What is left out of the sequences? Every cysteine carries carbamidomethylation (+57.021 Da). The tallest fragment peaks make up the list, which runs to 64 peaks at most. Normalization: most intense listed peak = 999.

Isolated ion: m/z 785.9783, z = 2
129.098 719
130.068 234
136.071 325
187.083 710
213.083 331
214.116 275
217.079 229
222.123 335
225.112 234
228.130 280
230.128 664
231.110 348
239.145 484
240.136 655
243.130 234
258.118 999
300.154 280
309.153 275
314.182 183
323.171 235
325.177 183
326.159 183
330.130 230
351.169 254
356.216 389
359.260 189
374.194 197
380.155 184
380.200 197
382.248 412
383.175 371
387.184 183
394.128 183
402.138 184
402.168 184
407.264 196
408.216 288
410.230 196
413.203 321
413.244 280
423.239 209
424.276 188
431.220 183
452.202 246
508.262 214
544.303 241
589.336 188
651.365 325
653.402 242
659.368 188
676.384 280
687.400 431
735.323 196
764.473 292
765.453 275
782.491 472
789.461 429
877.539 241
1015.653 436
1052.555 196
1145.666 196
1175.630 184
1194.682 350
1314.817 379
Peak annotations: 359.26 is y_3 +IVK, 676.38 is y_6 +STE, 789.46 is y_7 +L, 1015.65 is y_9 +LI, 314.18 is b_3 +QKG, 782.49 is b_7, 659.37 is y_6-NH3, 240.14 is b_2-NH3, 764.47 is b_7-H2O, 765.45 is b_7-NH3, 877.54 is b_8-H2O, 1194.68 is b_11-H2O, 300.15 is int. GIE, 356.22 is int. IEL
Candidate: QKGIELILSTEIVK
How sure: 0.90
Mods: none
Elemental formula: C71H127N17O22
Monoisotopic mass: 1569.9342 Da
Mass error: +5.0 ppm
Explained intensity: 24%
Residues the ladder does not order: Q1-G3, I4-E5, S9-E11, I12-K14

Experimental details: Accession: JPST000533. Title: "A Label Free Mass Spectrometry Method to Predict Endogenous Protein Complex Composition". The sample derives from Arabidopsis thaliana. Protease used: trypsin.